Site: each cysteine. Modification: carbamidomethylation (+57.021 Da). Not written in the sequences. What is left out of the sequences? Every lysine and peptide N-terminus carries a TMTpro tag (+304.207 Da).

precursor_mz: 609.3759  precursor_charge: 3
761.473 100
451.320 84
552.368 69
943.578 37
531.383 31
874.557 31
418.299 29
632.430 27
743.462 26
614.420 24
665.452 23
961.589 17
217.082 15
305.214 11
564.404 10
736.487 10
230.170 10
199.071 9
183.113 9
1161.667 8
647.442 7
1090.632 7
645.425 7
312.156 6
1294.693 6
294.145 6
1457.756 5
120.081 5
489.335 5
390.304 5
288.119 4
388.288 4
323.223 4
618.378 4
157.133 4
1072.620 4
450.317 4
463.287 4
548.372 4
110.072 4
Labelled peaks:
451.320 y1
552.368 y2
665.452 y3
736.487 y4
418.299 b1
531.383 b2
632.430 b3
761.473 b4
874.557 b5
961.589 b6
1090.632 b7
1161.667 b8
647.442 y3-18
614.420 b3-18
743.462 b4-18
943.578 b6-18
1072.620 b7-18
390.304 a1
199.071 internal SE-18
217.082 internal SE
288.119 internal SEA
305.214 cleaved tag
ID: LLTELSEALTK (confidence 99%)
Mods: only the fixed ones
Calculated mass: 1825.1058 Da
Error: +0.1 ppm
Share of listed intensity explained: 85%
Backbone bonds with an ion: 10 of 10
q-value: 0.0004
Protein: Protein UXT (UXT, A0A9F5MUG4)
Precursor neutral mass: 1825.106 Da

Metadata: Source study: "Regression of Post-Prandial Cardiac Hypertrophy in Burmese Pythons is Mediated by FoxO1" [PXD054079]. The material is from Python bivittatus. Conditions of this sample: material: heart ventricle tissue; mixed: pooled feeding timepoints (TMT multiplex). Enzymatic digestion was performed using trypsin. What were the spectra measured on? Q Exactive HF-X. Fragment peaks have been charge-reduced to 1+ wherever their charge could be determined.